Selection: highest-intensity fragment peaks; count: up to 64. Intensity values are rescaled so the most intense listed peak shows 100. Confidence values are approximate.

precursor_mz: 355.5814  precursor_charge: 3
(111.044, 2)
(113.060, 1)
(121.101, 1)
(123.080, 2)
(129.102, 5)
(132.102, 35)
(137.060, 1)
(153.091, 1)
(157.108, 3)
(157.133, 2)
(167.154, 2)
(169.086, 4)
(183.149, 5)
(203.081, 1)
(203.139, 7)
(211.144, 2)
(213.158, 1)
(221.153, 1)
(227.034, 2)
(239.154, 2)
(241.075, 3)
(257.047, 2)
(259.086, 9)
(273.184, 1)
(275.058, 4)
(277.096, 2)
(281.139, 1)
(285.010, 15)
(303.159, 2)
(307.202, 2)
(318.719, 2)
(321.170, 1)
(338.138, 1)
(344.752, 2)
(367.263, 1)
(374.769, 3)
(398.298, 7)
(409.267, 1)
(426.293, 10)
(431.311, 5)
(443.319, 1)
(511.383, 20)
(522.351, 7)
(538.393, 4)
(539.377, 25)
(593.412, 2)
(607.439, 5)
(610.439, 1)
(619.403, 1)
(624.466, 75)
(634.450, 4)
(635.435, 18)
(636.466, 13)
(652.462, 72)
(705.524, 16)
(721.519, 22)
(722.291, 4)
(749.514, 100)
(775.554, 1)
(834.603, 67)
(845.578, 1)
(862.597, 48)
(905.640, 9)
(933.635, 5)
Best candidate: RRLLIPLAL (98%)
Mods: none
Elemental formula: C50H93N15O10
Theoretical neutral mass: 1063.7230 Da
Matched intensity: 80%
Cleavages seen: 7 of 8
Protein: Retinoic acid receptor responder protein 2 (RARRES2, Q99969)
Location: 2-10
Observed mass: 1063.722 Da
Residues the ladder does not order: none
Peaks accounted for:
(111.044, 2) "n/a"
(113.060, 1) "n/a"
(121.101, 1) "n/a"
(123.080, 2) "n/a"
(129.102, 5) "n/a"
(132.102, 35) "y1"
(137.060, 1) "n/a"
(153.091, 1) "n/a"
(157.108, 3) "b2^2+"
(157.133, 2) "n/a"
(167.154, 2) "n/a"
(169.086, 4) "n/a"
(183.149, 5) "internal-IP-CO"
(203.081, 1) "n/a"
(203.139, 7) "y2"
(211.144, 2) "internal-IP"
(213.158, 1) "n/a"
(221.153, 1) "n/a"
(227.034, 2) "n/a"
(239.154, 2) "n/a"
(241.075, 3) "n/a"
(257.047, 2) "n/a"
(259.086, 9) "n/a"
(273.184, 1) "n/a"
(275.058, 4) "n/a"
(277.096, 2) "n/a"
(281.139, 1) "n/a"
(285.010, 15) "n/a"
(303.159, 2) "n/a"
(307.202, 2) "n/a"
(318.719, 2) "n/a"
(321.170, 1) "n/a"
(338.138, 1) "n/a"
(344.752, 2) "n/a"
(367.263, 1) "n/a"
(374.769, 3) "n/a"
(398.298, 7) "a3"
(409.267, 1) "b3-NH3"
(426.293, 10) "b3"
(431.311, 5) "n/a"
(443.319, 1) "n/a"
(511.383, 20) "a4"
(522.351, 7) "b4-NH3"
(538.393, 4) "n/a"
(539.377, 25) "b4"
(593.412, 2) "n/a"
(607.439, 5) "n/a"
(610.439, 1) "n/a"
(619.403, 1) "n/a"
(624.466, 75) "a5"
(634.450, 4) "b5-H2O"
(635.435, 18) "b5-NH3"
(636.466, 13) "n/a"
(652.462, 72) "b5"
(705.524, 16) "n/a"
(721.519, 22) "a6"
(722.291, 4) "n/a"
(749.514, 100) "b6"
(775.554, 1) "n/a"
(834.603, 67) "a7"
(845.578, 1) "b7-NH3"
(862.597, 48) "b7"
(905.640, 9) "a8"
(933.635, 5) "b8"

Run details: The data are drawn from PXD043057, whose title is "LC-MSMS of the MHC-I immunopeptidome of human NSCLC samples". Species sampled: Homo sapiens. Experimental condition: material: lung tumor tissue; clinical group: non-small cell lung carcinoma; extract: MHC class I immunoprecipitation (W6/32), eluted peptides. No protease step here; the peptides were measured undigested. Instrument: orbitrap.